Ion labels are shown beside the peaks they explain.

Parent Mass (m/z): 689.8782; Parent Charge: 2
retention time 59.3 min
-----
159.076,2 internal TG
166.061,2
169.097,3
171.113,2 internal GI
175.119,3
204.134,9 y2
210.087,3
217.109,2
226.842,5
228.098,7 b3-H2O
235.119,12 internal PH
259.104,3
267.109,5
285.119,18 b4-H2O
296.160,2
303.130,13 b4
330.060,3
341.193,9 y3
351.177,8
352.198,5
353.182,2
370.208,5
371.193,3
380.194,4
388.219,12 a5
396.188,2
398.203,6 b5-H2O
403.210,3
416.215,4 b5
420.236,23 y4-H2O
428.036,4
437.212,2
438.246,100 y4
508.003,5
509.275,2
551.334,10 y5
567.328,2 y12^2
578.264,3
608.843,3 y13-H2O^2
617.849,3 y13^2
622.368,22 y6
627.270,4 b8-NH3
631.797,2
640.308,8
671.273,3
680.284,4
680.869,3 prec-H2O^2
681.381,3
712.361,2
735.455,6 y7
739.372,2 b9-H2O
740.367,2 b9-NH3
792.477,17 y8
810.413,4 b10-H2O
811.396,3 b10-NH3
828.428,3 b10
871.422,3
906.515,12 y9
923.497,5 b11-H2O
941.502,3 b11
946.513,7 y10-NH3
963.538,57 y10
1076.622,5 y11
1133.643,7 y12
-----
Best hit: GSTGIGNGIAIPHGK
ID confidence: very high, 99%
Molecular formula: C59H99N19O19
Theoretical neutral mass: 1377.7365 Da
Precursor error: +3.9 ppm
Source protein: Nitrogen regulatory protein (ptsN, P69829)
Organism: Escherichia coli
Observed mass: 1377.742 Da
Peptide ends: one end was not made by the enzyme
Order not fixed by the main ion series: G1-S2, G14-K15

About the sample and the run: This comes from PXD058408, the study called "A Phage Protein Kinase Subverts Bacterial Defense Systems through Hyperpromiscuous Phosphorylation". In terms of species, the sample is from Escherichia coli. The sample: material: cells. Proteins were proteolysed with trypsin. How were the ions fragmented? By HCD.